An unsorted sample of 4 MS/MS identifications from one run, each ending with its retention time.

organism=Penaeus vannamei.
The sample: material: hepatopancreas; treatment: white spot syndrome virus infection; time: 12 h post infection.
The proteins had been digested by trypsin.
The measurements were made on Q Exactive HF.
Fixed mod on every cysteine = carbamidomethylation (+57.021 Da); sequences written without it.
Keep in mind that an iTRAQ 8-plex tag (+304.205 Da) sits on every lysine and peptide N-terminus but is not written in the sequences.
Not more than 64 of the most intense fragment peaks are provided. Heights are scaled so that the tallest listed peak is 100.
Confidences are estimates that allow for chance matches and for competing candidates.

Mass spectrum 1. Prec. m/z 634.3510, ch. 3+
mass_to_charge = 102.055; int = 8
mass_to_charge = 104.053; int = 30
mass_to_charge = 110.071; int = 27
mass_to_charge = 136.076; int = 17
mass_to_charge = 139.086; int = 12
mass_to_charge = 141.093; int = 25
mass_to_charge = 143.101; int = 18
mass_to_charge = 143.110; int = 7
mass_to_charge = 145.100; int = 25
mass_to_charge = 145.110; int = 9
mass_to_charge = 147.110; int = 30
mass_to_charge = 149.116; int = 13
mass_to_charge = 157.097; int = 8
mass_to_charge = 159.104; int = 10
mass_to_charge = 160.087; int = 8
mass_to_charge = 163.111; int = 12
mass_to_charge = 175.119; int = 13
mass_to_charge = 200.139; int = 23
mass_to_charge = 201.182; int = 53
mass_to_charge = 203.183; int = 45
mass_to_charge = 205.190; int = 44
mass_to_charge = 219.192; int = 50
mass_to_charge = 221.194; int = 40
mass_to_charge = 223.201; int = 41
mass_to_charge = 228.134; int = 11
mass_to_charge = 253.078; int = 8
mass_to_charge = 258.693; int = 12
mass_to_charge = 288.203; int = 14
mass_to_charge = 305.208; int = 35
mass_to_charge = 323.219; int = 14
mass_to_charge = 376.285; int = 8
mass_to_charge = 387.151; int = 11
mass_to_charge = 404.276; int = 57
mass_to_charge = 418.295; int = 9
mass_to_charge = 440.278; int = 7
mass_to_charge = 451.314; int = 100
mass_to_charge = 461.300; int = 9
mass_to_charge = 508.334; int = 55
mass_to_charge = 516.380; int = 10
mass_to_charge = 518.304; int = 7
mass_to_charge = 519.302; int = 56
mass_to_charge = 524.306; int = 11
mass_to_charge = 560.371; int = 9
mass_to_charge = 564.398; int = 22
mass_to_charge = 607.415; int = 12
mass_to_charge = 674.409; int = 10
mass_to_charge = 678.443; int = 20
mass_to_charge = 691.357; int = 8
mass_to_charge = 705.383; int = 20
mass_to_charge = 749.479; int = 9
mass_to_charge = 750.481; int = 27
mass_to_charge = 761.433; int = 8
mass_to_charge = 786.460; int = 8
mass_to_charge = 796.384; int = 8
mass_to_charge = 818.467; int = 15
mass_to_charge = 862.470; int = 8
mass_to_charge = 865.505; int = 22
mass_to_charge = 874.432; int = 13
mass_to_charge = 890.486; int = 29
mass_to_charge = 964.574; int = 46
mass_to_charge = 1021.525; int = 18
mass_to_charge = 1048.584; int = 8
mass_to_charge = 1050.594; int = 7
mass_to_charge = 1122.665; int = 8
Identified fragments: 451.314 = y1 +K | 564.398 = y2 +I | 678.443 = y3 +N | 749.479 = y4 +A | 404.276 = b1 +V | 461.300 = b2 +G | 560.371 = b3 +V | 674.409 = b4 +N | 761.433 = b5 +S | 890.486 = b6 +E | 1021.525 = b7 +M | 376.285 = a1 | 102.055 = imm E | 104.053 = imm M
Plausible peptides: {"VGVNSEMMANIK": "99%"}
tR = 39.5 min

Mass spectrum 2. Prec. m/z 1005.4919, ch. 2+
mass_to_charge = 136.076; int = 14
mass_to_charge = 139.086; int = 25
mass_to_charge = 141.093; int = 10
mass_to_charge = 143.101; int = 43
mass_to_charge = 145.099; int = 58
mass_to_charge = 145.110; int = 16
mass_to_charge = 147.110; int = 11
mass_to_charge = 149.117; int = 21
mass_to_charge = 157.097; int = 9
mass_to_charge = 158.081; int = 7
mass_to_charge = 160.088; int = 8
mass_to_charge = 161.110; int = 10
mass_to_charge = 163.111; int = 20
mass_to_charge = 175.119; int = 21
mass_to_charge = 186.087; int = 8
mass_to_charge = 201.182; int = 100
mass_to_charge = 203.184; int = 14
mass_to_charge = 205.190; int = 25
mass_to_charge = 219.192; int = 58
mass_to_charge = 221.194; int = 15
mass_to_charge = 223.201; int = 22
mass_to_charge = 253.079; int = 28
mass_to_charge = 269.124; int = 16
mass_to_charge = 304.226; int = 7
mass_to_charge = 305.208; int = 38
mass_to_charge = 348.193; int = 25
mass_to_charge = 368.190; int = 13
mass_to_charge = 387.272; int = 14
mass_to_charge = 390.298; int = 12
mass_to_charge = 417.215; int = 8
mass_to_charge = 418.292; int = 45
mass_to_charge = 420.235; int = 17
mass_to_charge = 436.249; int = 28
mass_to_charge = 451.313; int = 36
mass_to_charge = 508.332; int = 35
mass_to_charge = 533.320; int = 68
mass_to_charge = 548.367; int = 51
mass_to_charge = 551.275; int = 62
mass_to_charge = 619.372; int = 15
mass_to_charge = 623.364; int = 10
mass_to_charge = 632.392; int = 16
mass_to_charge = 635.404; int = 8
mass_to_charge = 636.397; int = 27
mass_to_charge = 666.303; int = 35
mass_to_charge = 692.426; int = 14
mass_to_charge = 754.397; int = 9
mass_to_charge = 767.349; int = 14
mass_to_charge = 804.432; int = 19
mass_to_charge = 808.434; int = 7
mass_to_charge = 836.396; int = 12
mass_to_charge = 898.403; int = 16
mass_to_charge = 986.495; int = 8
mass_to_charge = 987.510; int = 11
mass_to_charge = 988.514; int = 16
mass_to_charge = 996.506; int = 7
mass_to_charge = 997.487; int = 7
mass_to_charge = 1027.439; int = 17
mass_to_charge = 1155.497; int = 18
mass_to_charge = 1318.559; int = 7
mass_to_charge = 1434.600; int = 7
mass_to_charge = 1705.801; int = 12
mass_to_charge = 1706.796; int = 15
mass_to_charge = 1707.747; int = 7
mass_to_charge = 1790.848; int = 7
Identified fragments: 451.313 = y1 +K | 548.367 = y2 +P | 635.404 = y3 +S | 692.426 = y4 +G | 436.249 = b1 +M | 551.275 = b2 +D | 666.303 = b3 +D | 767.349 = b4 +T | 898.403 = b5 +M | 1027.439 = b6 +E | 1155.497 = b7 +Q | 1318.559 = b8 +Y | 996.506 = p-H2O^2+ | 136.076 = imm Y
Plausible peptides: {"MDDTMEQYGSPK": "99%"}
tR = 32.9 min

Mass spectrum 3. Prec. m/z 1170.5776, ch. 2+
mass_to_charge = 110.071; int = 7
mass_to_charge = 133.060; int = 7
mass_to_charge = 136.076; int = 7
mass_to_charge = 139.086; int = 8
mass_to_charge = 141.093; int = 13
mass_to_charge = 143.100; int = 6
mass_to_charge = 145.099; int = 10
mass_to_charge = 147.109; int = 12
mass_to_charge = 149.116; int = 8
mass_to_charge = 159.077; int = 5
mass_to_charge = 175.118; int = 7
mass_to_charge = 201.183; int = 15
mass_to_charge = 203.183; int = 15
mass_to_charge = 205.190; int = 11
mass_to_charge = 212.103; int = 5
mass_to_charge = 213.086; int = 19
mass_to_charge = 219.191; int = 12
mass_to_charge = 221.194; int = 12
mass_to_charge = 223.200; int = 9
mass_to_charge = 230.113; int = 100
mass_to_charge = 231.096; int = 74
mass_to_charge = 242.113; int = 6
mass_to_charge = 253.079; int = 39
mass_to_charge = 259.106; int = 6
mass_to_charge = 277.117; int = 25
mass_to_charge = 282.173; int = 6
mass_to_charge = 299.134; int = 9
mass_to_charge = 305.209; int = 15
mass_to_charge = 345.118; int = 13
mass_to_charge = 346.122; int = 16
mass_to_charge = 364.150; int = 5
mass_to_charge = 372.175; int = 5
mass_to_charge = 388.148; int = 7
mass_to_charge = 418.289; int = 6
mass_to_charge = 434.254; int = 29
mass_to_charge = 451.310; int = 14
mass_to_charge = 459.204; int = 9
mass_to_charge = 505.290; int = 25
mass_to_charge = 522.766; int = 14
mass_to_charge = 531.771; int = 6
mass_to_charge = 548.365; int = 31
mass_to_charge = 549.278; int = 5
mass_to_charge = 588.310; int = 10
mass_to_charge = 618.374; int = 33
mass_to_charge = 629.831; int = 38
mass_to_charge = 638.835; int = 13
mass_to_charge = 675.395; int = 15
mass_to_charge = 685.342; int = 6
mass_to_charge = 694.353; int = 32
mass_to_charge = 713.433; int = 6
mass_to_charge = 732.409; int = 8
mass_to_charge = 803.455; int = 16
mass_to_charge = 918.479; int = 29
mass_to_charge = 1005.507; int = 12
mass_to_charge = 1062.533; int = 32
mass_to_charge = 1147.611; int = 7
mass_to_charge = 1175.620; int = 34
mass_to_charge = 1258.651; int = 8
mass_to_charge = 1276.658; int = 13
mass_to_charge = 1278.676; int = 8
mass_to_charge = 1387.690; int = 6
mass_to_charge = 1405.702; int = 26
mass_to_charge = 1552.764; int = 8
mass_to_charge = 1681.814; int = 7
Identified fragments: 133.060 = y1 +N | 230.113 = y2 +P | 434.254 = b1 +E | 505.290 = b2 +A | 618.374 = b3 +L | 675.395 = b4 +G | 732.409 = b5 +G | 803.455 = b6 +A | 918.479 = b7 +D | 1005.507 = b8 +S | 1062.533 = b9 +G | 1175.620 = b10 +L | 1276.658 = b11 +T | 1405.702 = b12 +E | 1552.764 = b13 +F | 1681.814 = b14 +E | 212.103 = y2-H2O | 213.086 = y2-NH3 | 1258.651 = b11-H2O | 1387.690 = b12-H2O | 159.077 = SA internal | 231.096 = TE internal | 259.106 = EF-H2O internal | 277.117 = EF internal | 364.150 = FES internal | 305.209 = whole tag
Plausible peptides: {"EALGGADSGLTEFESATGIPN": "99%"}
tR = 53.6 min

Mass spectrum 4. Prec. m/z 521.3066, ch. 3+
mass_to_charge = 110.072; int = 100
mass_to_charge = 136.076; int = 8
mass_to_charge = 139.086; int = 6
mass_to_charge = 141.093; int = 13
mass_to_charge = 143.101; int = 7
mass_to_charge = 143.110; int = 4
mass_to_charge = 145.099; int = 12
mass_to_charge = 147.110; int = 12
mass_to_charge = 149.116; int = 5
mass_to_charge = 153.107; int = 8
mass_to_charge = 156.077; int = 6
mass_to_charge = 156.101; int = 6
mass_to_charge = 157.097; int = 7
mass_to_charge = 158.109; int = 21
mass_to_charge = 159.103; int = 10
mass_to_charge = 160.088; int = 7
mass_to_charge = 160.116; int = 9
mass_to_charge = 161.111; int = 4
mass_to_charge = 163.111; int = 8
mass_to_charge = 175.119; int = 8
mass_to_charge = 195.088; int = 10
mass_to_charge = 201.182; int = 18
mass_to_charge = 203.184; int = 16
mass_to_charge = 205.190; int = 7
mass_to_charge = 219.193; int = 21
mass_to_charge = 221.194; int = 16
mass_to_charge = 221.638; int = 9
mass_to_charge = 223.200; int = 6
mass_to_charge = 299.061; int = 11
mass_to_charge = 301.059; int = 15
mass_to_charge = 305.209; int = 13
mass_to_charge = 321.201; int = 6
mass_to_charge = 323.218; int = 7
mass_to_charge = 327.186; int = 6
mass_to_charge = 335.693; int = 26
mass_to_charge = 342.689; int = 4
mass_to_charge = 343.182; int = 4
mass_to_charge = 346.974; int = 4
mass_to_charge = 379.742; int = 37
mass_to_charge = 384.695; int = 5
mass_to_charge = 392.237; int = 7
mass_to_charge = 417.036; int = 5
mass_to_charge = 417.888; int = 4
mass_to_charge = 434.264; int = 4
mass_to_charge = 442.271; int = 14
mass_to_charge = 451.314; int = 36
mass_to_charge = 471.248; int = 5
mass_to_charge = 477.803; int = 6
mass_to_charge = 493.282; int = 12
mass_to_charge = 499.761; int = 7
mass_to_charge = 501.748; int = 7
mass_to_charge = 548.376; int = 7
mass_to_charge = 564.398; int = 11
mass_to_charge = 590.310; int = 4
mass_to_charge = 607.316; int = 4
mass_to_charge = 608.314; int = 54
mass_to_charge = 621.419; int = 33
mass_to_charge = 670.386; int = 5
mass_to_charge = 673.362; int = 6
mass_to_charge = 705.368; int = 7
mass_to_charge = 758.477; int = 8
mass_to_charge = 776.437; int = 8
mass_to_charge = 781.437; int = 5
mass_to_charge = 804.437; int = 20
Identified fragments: 451.314 = y1 +K | 564.398 = y2 +L | 621.419 = y3 +G | 758.477 = y4 +H | 379.742 = y4^2+ | 477.803 = y6^2+ +PV | 392.237 = b1 +S | 608.314 = b3 +TD | 705.368 = b4 +P | 804.437 = b5 +V | 471.248 = b6^2+ +H | 499.761 = b7^2+ +G | 590.310 = b3-H2O | 776.437 = a5 | 195.088 = HG internal | 110.072 = imm H | 305.209 = whole tag
Plausible peptides: {"STDPVHGLK": "99%"}
tR = 24.9 min